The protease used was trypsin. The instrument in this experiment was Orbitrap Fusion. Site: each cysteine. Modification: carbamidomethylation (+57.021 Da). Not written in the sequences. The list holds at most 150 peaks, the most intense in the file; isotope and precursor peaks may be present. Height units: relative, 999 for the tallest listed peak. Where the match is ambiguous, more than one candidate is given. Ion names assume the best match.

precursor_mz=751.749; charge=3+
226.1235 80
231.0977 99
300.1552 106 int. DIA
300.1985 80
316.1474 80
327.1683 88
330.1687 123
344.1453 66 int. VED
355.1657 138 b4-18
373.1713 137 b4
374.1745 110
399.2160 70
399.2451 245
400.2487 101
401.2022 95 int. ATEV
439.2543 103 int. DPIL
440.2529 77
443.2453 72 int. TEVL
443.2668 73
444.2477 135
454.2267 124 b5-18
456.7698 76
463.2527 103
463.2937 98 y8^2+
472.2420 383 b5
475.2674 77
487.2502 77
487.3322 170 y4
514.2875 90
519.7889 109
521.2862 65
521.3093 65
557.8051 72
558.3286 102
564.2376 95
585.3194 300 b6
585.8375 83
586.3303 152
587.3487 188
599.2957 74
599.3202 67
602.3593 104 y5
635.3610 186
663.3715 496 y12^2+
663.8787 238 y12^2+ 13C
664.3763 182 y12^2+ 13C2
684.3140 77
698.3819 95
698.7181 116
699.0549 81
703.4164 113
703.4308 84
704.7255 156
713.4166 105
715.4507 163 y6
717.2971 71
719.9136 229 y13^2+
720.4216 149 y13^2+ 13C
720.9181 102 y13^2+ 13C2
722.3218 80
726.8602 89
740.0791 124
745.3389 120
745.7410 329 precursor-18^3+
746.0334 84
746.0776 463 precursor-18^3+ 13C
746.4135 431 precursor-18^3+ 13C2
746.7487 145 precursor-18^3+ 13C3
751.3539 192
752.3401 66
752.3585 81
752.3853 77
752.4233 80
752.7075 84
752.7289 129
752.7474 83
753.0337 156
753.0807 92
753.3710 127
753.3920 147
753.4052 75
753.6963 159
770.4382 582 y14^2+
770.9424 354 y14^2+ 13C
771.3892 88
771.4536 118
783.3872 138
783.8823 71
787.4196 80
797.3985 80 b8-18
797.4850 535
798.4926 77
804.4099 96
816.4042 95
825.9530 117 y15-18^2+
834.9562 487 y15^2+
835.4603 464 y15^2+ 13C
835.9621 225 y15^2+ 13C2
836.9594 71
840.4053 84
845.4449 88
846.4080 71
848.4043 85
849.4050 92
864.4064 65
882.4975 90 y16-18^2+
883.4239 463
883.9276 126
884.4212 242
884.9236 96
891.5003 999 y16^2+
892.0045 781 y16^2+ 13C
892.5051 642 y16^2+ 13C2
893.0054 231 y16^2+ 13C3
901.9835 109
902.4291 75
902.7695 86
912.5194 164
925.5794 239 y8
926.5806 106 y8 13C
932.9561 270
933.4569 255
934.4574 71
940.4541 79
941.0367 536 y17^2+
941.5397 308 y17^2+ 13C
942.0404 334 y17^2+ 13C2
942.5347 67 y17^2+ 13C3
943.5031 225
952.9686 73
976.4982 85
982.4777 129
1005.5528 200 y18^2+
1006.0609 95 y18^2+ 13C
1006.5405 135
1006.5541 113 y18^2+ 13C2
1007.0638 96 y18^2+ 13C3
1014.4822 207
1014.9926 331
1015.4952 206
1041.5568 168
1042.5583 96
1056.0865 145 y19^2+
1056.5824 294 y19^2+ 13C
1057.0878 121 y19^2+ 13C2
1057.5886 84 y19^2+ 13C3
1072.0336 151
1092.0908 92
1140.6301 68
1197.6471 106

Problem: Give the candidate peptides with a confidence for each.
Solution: AATEVLETLGVEDPILDIARK (0.99)

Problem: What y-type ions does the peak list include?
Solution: y4, y5, y6, y8, y12, y13, y14, y15, y16, y17, y18 and y19.